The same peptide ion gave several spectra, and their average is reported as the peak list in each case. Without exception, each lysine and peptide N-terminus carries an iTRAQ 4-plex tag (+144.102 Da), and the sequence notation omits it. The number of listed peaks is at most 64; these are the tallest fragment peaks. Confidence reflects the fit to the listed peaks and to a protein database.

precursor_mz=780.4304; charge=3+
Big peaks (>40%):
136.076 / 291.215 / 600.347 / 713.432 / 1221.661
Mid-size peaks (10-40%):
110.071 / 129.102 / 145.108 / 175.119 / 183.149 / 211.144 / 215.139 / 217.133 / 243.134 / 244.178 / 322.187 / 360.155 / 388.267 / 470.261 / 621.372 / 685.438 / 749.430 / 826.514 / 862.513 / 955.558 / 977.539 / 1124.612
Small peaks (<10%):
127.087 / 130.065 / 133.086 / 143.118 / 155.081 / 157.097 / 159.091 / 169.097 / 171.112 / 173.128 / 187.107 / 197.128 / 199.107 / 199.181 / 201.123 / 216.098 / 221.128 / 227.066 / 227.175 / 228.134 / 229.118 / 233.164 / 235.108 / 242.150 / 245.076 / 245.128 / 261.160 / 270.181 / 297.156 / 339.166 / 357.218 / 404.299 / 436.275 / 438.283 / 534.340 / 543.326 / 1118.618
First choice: VPTTGIIEYPFDLQSVIFR
Posterior probability: 99%
Other contenders: none in contention
Chemical formula: C108[13C]3H171N24[15N]O30
Share of listed intensity explained: 77%
Backbone bonds with an ion: 15 of 18
Assigned peaks:
y1 175.119
y2 322.187
y4 534.340
y5 621.372
y6 749.430
y7 862.513
y8 977.539
y9 1124.612
y10 1221.661
b1 244.178
b4 543.326
b5 600.347
b6 713.432
b7 826.514
b8 955.558
b9 1118.618
a6 685.438
internal GI-28 143.118
internal SV-18 169.097
internal GI 171.112
internal SV 187.107
internal PT 199.107
internal II-28 199.181
internal DL-28 201.123
internal IE-28 215.139
internal QS 216.098
internal PF-28 217.133
internal II 227.175
internal DL 229.118
internal IF-28 233.164
internal LQ 242.150
internal IE 243.134
internal PF 245.128
internal IF 261.160
internal PFD 360.155
internal PTTGI 470.261
Imm-Y 136.076
tag ion 145.108

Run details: Species sampled: Plasmodium falciparum. The spectra were recorded with HCD fragmentation.